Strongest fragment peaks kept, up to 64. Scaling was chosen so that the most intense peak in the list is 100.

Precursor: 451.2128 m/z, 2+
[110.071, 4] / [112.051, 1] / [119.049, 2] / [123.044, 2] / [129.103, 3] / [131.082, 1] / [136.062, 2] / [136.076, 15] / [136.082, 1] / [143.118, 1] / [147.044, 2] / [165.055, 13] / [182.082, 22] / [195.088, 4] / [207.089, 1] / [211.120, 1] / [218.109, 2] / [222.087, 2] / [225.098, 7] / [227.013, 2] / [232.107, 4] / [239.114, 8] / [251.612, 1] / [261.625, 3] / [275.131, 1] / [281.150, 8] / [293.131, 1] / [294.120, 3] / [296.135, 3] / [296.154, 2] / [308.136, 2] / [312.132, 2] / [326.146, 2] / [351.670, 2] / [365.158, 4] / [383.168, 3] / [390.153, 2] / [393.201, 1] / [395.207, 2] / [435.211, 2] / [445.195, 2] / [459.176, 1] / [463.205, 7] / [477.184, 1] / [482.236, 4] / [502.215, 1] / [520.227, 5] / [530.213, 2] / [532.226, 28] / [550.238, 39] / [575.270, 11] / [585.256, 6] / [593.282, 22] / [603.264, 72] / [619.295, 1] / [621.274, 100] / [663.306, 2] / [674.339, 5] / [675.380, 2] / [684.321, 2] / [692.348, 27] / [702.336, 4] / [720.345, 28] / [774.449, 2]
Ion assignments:
- y1 +Y, 182.08
- y2 +V, 281.15
- y6, 663.31
- b2 +TH, 239.11
- b3 +S, 326.15
- b4 +H, 463.21
- b4++, 232.11
- b5 +S, 550.24
- b6 +A, 621.27
- b7 +V, 720.35
- b3-H2O, 308.14
- b4-H2O, 445.20
- b5-H2O, 532.23
- b6-H2O, 603.26
- b7-H2O, 702.34
- b7-H2O++, 351.67
- a2, 211.12
- a4, 435.21
- a6, 593.28
- a7, 692.35
- internal HS-H2O, 207.09
- internal HS, 225.10
- internal SHS-H2O, 294.12
- internal HSA, 296.14
- internal SHS, 312.13
- internal SHSA, 383.17
- internal HSAV, 395.21
- imm(H), 110.07
- imm(Y), 136.08
Assignment: THSHSAVY - 99%
Theoretical neutral mass: 900.4090 Da | Mass error: +2.3 ppm | Explained intensity: 81% | Species: Homo sapiens | Neutral mass: 900.411 Da | Order not fixed by the main ion series: T1-H2

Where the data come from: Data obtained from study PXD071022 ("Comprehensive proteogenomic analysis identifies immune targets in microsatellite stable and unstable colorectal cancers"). Derived from Homo sapiens. The sample: material: primary tumor tissue (colon); clinical group: colorectal adenocarcinoma; extract: HLA class I peptides (W6/32 immunoprecipitation). The peptides were measured without protease digestion. MS used: Orbitrap Ascend.